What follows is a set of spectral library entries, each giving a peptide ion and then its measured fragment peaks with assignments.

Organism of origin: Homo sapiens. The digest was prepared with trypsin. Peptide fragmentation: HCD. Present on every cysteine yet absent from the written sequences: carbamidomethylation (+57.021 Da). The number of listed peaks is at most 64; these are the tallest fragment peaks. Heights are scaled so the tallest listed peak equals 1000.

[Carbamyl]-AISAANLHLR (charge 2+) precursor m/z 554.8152
129.10 : 14 / 131.08 : 44 [SA-CO internal] / 136.08 : 15 / 157.13 : 134 / 159.08 : 43 [SA internal]
173.13 : 22 [IS-CO internal] / 175.12 : 139 [y1] / 183.11 : 35 [IS-H2O internal] / 185.13 : 43 / 186.09 : 13 [AN internal]
200.14 : 56 [a2] / 201.12 : 35 [IS internal] / 227.10 : 18 / 228.13 : 191 [b2] / 230.11 : 19 [SAA internal]
251.15 : 33 [LH internal] / 254.15 : 84 [ISA-H2O internal] / 269.68 : 13 / 272.16 : 25 [ISA internal] / 280.13 : 18
288.20 : 70 [y2] / 297.16 : 187 [b3-H2O] / 315.17 : 47 [b3] / 325.19 : 15 / 326.70 : 22 [y5^2]
333.09 : 24 / 344.16 : 26 [SAAN internal] / 362.22 : 52 [y6^2] / 365.19 : 17 [NLH internal] / 368.19 : 84 [b4-H2O]
386.20 : 24 [b4] / 397.73 : 40 [y7^2] / 408.23 : 69 [y3-NH3] / 425.26 : 141 [y3] / 432.74 : 21 [y8-NH3^2]
436.23 : 21 [ANLH internal] / 441.20 : 33 / 441.25 : 71 [y8^2] / 457.24 : 43 [b5] / 497.79 : 14 [y9^2]
507.27 : 15 / 521.32 : 17 [y4-NH3] / 538.35 : 103 [y4] / 549.31 : 14 / 551.78 : 13
566.30 : 20 / 594.30 : 44 / 620.35 : 13 / 628.34 : 13 / 635.36 : 39 [y5-NH3]
652.39 : 230 [y5] / 679.39 : 16 / 706.40 : 42 [y6-NH3] / 707.38 : 42 / 723.43 : 371 [y6]
734.39 : 14 / 777.44 : 30 [y7-NH3] / 794.46 : 359 [y7] / 863.49 : 43 [y8-H2O] / 864.47 : 98 [y8-NH3]
881.50 : 1000 [y8] / 891.48 : 15 / 965.51 : 31 / 994.58 : 65 [y9]
Certainty: 99%

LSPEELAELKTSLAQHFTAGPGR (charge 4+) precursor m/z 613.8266
101.07 : 74 [Q immonium] / 102.06 : 73 [E immonium] / 110.07 : 442 [H immonium] / 120.08 : 685 [F immonium] / 125.11 : 85
129.10 : 386 / 133.13 : 89 / 136.08 : 190 / 137.12 : 99 / 155.12 : 68
171.11 : 75 / 173.13 : 790 [a2] / 199.11 : 271 [PE-CO internal] / 201.12 : 418 [b2] / 203.12 : 75
216.08 : 117 / 227.10 : 269 [PE internal] / 243.13 : 77 [EL internal] / 244.16 : 74 / 356.14 : 300 [PEE internal]
386.22 : 154 [y4] / 421.72 : 146 [y8^2] / 457.25 : 179 [y5] / 469.23 : 145 [PEEL internal] / 516.61 : 119
528.63 : 98 [y15^3] / 540.27 : 118 [PEELA internal] / 558.30 : 608 [y6] / 559.54 : 162 / 563.80 : 767 [y21^4]
564.05 : 1000 [y21^4+i] / 595.32 : 82 [y17^3] / 621.33 : 110 [y12^2] / 633.34 : 73 / 663.34 : 89
669.31 : 177 [PEELAE internal] / 670.32 : 73 / 671.85 : 351 [y13^2] / 676.03 : 147 [y19^3] / 705.37 : 483 [y7]
719.04 : 166 [y20^3] / 735.89 : 214 [y14^2] / 745.71 : 67 / 751.39 : 558 [y21^3] / 774.39 : 73
780.40 : 81 [y22^3] / 782.39 : 126 / 792.43 : 88 [y15^2] / 820.42 : 140 / 820.93 : 170
842.43 : 203 [y8] / 848.44 : 77 [y16-NH3^2] / 856.96 : 110 [y16^2] / 857.45 : 138 [y16^2+i] / 892.48 : 171 [y17^2]
892.98 : 238 [y17^2+i] / 922.48 : 82 / 936.52 : 102 / 937.50 : 70 / 949.01 : 74 [y18^2]
949.51 : 98 [y18^2+i] / 970.48 : 81 [y9] / 1013.55 : 115 [y19^2] / 1014.03 : 77
Certainty: 99%

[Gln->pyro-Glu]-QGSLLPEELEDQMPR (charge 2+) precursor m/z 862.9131
120.08 : 174 / 127.05 : 30 / 129.10 : 171 / 130.09 : 21 / 134.99 : 20
136.08 : 91 / 141.10 : 43 / 147.11 : 97 / 159.08 : 29 / 159.09 : 51
169.10 : 25 / 171.11 : 25 / 175.12 : 102 [y1] / 199.11 : 19 / 227.10 : 26
230.08 : 121 / 242.15 : 26 / 248.16 : 26 / 248.89 : 21 / 253.10 : 34
263.07 : 20 / 270.45 : 22 / 272.17 : 56 [y2] / 274.19 : 99 / 299.10 : 97
310.18 : 50 / 323.18 : 102 / 341.18 : 412 [a4] / 351.17 : 42 [b4-H2O] / 356.15 : 47 [PEE internal]
361.25 : 185 / 369.18 : 391 [b4] / 389.19 : 60 / 403.21 : 61 [y3] / 409.25 : 24
423.25 : 25 / 425.22 : 37 / 454.27 : 29 [a5] / 462.17 : 47 / 474.28 : 34
482.27 : 47 [b5] / 484.26 : 39 / 502.27 : 196 / 531.28 : 131 [y4] / 571.32 : 387
622.29 : 200 [y10^2] / 684.41 : 57 / 696.35 : 36 / 768.44 : 44 / 775.35 : 52 [y6]
787.37 : 31 / 844.51 : 37 / 870.49 : 95 / 888.44 : 106 [y7] / 931.73 : 34
999.54 : 173 / 1017.49 : 57 [y8] / 1066.54 : 35 / 1098.61 : 49 / 1154.53 : 39
1209.45 : 35 / 1243.57 : 1000 [y10] / 1245.65 : 40 / 1483.60 : 36
Certainty: 99%